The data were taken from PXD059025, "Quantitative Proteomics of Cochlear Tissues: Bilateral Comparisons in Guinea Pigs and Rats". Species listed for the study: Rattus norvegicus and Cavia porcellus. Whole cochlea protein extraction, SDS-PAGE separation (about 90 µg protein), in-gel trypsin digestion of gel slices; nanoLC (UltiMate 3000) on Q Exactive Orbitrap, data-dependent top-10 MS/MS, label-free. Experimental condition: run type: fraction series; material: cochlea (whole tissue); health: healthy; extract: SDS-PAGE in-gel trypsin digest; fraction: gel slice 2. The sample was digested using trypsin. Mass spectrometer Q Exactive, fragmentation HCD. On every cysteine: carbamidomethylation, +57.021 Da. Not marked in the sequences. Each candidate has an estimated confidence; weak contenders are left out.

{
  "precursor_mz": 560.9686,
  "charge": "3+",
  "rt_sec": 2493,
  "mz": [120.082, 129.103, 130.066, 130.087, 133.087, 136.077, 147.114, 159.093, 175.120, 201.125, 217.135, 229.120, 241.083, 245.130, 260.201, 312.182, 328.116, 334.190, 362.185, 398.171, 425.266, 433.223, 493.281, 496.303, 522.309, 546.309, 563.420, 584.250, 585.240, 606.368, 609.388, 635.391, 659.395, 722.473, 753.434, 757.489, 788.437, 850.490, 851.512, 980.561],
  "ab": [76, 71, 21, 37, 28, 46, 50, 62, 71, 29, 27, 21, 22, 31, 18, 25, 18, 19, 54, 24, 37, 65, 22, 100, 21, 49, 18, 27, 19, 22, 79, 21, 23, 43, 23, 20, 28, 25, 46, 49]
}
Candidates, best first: {"QESAWVEELLALHR": 0.99}
Mods: none
Monoisotopic mass: 1679.8631 Da
Backbone bonds with an ion: 8 of 13
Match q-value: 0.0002
Protein: Ectonucleotide pyrophosphatase/phosphodiesterase family member 1 (Enpp1, Q924C3)
Species: Rattus norvegicus
Measured neutral mass: 1679.884 Da
Order not fixed by the main ion series: Q1-V6
Explained peaks: 175.120: y1; 312.182: y2; 425.266: y3; 496.303: y4; 609.388: y5; 722.473: y6; 851.512: y7; 980.561: y8; 241.083: b2-NH3; 328.116: b3-NH3; 398.171: b4-H2O; 584.250: b5-H2O; 585.240: b5-NH3; 201.125: internal-VE-CO; 229.120: internal-VE; 159.093: Imm-W
Likely also present: GVIPFIFQAK [z=2] - 147.114: y1; 493.281: y4; 606.368: y5; 753.434: y6; 850.490: y7